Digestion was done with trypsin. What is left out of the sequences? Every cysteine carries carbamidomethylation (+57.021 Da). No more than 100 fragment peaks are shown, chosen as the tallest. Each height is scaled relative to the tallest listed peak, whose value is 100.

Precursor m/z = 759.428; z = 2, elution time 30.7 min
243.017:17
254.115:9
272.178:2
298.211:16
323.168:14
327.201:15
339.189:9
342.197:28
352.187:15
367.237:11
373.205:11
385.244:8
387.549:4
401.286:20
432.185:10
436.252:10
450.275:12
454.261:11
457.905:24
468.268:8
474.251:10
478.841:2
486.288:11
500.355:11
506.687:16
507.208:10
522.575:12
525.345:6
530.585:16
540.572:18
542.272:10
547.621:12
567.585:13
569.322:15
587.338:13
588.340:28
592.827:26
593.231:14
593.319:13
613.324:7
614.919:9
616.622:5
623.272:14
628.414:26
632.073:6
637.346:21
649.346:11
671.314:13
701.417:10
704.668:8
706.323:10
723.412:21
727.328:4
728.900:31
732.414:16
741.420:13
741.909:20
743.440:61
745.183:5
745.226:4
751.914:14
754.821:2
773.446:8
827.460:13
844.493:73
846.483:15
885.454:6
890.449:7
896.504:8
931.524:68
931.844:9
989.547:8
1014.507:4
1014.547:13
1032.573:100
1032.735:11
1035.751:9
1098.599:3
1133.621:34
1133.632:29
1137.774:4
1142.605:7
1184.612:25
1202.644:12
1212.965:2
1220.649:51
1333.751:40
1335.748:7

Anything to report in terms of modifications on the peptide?
No modification to report.

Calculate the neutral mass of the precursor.
The calculation (m/z − 1.00728) × 2 returns 1516.841 Da.

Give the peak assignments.
mz,ion
298.211,b3
367.237,b4-18
385.244,b4
401.286,y3
486.288,b5
500.355,y4
569.322,b6-18
587.338,b6
628.414,y6
743.440,y7
827.460,y8-17
844.493,y8
890.449,b9
931.524,y9
1014.547,y10-18
1032.573,y10
1133.621,y11
1202.644,y12-18
1220.649,y12
1333.751,y13

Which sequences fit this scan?
1) ALLSTTSTDGAVILR | 0.99

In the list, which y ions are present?
y3, y4, y6, y7, y8, y9, y10, y11, y12 and y13.

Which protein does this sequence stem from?
HECT-type E3 ubiquitin transferase (LOC104225379, A0A1U7W608, Nicotiana sylvestris), residues 3074 to 3088 (not unique: other genes encoding it, 2).

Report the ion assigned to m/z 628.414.
The signal at m/z 628.414 is annotated y6: the last 6 residues (GAVILR), charge 1+.